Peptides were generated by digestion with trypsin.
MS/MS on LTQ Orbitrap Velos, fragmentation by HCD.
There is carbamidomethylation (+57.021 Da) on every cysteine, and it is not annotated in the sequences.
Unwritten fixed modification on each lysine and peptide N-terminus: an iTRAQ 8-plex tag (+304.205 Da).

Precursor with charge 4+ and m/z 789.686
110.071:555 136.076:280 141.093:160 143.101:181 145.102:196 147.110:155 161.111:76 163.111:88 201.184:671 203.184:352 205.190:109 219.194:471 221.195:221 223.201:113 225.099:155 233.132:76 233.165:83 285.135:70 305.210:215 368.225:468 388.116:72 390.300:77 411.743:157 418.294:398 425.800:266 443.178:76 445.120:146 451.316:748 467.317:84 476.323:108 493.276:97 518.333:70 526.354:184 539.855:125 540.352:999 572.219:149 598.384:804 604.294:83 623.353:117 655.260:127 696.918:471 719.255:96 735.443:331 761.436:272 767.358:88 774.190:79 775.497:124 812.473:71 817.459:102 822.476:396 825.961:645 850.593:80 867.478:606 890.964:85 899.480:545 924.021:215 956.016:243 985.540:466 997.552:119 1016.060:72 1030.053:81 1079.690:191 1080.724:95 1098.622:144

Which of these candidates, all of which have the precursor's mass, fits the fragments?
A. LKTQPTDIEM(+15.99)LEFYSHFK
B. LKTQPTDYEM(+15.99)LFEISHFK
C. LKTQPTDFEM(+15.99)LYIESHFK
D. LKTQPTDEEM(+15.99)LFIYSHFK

D - LKTQPTDEEM(+15.99)LFIYSHFK.

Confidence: confident
Peak labels: 540.352 (b4++) | 598.384 (y2) | 451.316 (y1) | 825.961 (b9++) | 110.071 (imm. H) | 899.480 (b10++) | 696.918 (b7++) | 368.225 (y3++) | 985.540 (y5) | 418.294 (b1) | 822.476 (y4) | 735.443 (y3) | 136.076 (imm. Y) | 761.436 (b8++) | 425.800 (b2++) | 956.016 (b11++) | 305.210 (tag ion) | 1079.690 (b4) | 411.743 (y4++) | 225.099 (internal SH) | 572.219 (internal PTDEE) | 1098.622 (y6) | 623.353 (y7++) | 476.323 (b3++) | 493.276 (y5++) | 719.255 (internal PTDEEM(+15.99)) | 890.964 (b10-NH3++) | 467.317 (b3-H2O++) | 850.593 (b2) | 390.300 (a1) | 443.178 (internal PTDE) | 285.135 (internal HF)